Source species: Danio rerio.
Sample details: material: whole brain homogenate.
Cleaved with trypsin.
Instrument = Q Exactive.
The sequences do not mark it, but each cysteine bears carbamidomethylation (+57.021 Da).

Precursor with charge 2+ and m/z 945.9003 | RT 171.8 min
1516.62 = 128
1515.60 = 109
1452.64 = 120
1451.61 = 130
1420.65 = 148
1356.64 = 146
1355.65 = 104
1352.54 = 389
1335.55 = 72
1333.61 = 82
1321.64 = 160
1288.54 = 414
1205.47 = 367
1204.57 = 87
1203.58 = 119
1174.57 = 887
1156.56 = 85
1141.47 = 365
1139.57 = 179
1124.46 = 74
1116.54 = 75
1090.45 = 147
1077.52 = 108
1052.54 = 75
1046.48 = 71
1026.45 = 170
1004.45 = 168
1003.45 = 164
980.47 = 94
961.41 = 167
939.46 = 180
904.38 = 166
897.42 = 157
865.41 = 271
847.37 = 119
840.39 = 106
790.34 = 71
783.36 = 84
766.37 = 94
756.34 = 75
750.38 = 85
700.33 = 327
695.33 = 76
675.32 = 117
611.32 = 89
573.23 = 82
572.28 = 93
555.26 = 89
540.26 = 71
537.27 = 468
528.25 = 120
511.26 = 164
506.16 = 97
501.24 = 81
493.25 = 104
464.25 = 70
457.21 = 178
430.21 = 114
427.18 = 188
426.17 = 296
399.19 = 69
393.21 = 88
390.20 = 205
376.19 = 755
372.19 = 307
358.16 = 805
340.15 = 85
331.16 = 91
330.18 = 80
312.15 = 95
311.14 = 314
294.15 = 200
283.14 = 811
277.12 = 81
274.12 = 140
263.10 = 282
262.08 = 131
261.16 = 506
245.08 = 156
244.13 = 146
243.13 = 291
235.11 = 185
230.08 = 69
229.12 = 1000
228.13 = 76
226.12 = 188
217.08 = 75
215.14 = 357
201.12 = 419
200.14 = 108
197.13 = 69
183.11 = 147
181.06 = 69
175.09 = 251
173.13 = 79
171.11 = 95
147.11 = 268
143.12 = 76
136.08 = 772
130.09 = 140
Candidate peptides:
#1 IDFYFDENM(+15.99)YFENK, 0.99
Modifications: oxidation on M9
Chemical formula: C88H115N17O28S
Precursor error: +2.2 ppm
Share of listed intensity explained: 42%
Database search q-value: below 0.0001
Protein: SET nuclear proto-oncogene a (seta, Q7ZUY0)
Measured neutral mass: 1889.786 Da
Residues whose order the peaks leave open: I1-D2
Fragment ions: 130.09: y1-NH3; 136.08: imm Y; 147.11: y1; 201.12: a2; 229.12: b2; 244.13: y2-NH3; 261.16: y2; 372.19: y3-H2O; 376.19: b3; 390.20: y3; 426.17: internal DFY; 506.16: internal DENM(+15.99); 537.27: y4; 573.23: internal DFYF; 700.33: y5; 783.36: y6-CH4SO; 847.37: y6; 961.41: y7; 1026.45: y8-CH4SO; 1090.45: y8; 1141.47: y9-CH4SO; 1205.47: y9; 1288.54: y10-CH4SO; 1352.54: y10; 1451.61: y11-CH4SO; 1515.60: y11
Looks chimeric with: LEDLSESIVNDFAYM(+15.99)K/2 at m/z 945.45, with 243.13: b2; 294.15: y2; 358.16: b3; 457.21: y3; 528.25: y4; 675.32: y5; 790.34: y6; 904.38: y7; 1003.45: y8; 1116.54: y9